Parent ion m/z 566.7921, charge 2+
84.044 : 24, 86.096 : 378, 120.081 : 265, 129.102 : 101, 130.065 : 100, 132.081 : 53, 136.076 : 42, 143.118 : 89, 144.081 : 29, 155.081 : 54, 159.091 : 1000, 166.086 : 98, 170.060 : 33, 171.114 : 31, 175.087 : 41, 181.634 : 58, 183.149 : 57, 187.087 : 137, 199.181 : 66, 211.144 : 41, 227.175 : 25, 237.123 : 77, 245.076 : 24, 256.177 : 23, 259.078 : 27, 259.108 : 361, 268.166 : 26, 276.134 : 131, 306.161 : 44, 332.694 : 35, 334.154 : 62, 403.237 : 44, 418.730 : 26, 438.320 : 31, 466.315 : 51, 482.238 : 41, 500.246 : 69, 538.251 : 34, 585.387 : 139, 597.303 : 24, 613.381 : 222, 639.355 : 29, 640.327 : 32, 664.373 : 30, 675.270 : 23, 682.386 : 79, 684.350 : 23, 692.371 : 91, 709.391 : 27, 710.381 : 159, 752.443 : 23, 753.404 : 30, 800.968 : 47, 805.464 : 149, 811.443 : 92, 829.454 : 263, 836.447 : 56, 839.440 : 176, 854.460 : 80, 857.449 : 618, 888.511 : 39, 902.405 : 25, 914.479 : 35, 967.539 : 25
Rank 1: EDVRPIFWA
Certainty: 98%
Modifications: none
Chemical formula: C54H77N13O14
Error: -1.5 ppm
Matched intensity: 58%
Measured neutral mass: 1131.570 Da
Cleavage: one end was not made by the enzyme
Fragment ions: 276.134 y_2+, 888.511 y_7+, 245.076 b_2+, 500.246 b_4+, 597.303 b_5+, 710.381 b_6+, 857.449 b_7+, 482.238 b_4-H2O+, 692.371 b_6-H2O+, 839.440 b_7-H2O+, 682.386 a_6+, 829.454 a_7+, 183.149 internal PI-CO, 211.144 internal PI, 256.177 internal VR, 306.161 internal FW-CO, 334.154 internal FW, 466.315 internal VRPI, 84.044 Imm-E-H2O, 86.096 Imm-L/I, 120.081 Imm-F, 159.091 Imm-W

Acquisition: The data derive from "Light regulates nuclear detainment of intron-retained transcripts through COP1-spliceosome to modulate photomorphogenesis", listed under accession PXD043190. The sample is from Arabidopsis thaliana. Sample details: genotype: DCS2 overexpression (YFP tag); treatment: immunoprecipitation bait DCS2 (YFP tag). enzyme=trypsin. The fragmentation method was HCD, and the measurements were made on Orbitrap Fusion.